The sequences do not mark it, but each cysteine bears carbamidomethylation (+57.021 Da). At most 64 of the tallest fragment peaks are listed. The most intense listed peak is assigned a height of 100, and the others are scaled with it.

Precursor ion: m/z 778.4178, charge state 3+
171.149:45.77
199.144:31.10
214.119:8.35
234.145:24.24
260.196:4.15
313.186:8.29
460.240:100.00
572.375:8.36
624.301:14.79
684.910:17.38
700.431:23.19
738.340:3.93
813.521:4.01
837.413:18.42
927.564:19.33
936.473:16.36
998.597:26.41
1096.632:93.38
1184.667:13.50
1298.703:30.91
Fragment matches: 171.149: a2 | 199.144: b2 | 214.119: VN internal | 260.196: y2 | 313.186: VNV internal | 572.375: y5 | 624.301: b5 | 700.431: y6 | 813.521: y7 | 837.413: b7 | 927.564: y8 | 936.473: b8 | 998.597: y9 | 1184.667: y11 | 1298.703: y12
Proposed sequence: VVYDFVNVVNGEANLQQALIK (very strong, 99%)
Chemical formula: C106H169N27O32
Calculated mass: 2332.2427 Da
Bonds covered: 12 of 20
Species: Pseudomonas putida
Observed mass: 2332.232 Da

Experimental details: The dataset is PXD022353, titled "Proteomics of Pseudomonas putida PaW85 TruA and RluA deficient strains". The sample analysed here came from Pseudomonas putida KT2440. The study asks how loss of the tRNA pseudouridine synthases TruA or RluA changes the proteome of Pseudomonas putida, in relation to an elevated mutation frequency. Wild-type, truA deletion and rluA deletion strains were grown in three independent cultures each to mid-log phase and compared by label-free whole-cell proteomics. Sample conditions: strain: PaW85 (KT2440 isogenic); material: whole cells; genotype: wild type; medium: M9 glucose + casamino acids; time: mid-log phase. Protease: trypsin. The data come from LTQ Orbitrap XL.